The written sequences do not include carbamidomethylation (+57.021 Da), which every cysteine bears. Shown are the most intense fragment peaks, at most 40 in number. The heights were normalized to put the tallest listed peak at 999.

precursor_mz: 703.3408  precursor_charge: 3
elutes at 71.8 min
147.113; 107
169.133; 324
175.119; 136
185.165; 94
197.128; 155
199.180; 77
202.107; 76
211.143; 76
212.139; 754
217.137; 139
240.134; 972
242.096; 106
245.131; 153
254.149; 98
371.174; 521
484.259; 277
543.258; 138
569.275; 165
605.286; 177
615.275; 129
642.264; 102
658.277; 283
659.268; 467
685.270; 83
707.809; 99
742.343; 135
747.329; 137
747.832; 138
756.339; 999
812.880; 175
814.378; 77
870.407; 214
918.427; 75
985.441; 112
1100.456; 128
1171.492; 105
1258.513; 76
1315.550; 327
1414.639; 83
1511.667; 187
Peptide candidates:
#1 [Delta:H(2)C(2)]-NVMLLPVGSADDGAHSQNEK	strong, 90%
Calculated mass: 2107.0004 Da
Precursor error: +0.1 ppm
Intensity explained: 79%
Backbone bonds with an ion: 14 of 19
From protein: Cytosolic non-specific dipeptidase (Cndp2, Q9D1A2)
Protein positions: 431-450
Protein's organism: Mus musculus
Observed mass: 2107.001 Da
Annotated peaks: 147.113 y1 | 605.286 y5 | 742.343 y6 | 870.407 y8 | 985.441 y9 | 1100.456 y10 | 1171.492 y11 | 1258.513 y12 | 1315.550 y13 | 658.277 y13^2 | 707.809 y14^2 | 1511.667 y15 | 756.339 y15^2 | 812.880 y16^2 | 240.134 b2 | 371.174 b3 | 484.259 b4 | 747.329 y15-18^2 | 747.832 y15-17^2 | 212.139 a2 | 169.133 int PV-28 | 197.128 int PV | 211.143 int LP | 217.137 int ML-28 | 245.131 int ML | 254.149 int PVG

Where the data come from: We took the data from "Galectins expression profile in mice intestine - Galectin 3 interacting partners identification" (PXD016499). The sample analysed here came from Mus musculus. Conditions of this sample: strain: C57BL/6; material: jejunum enterocytes. Digestion enzyme: trypsin. Ions fragmented via HCD.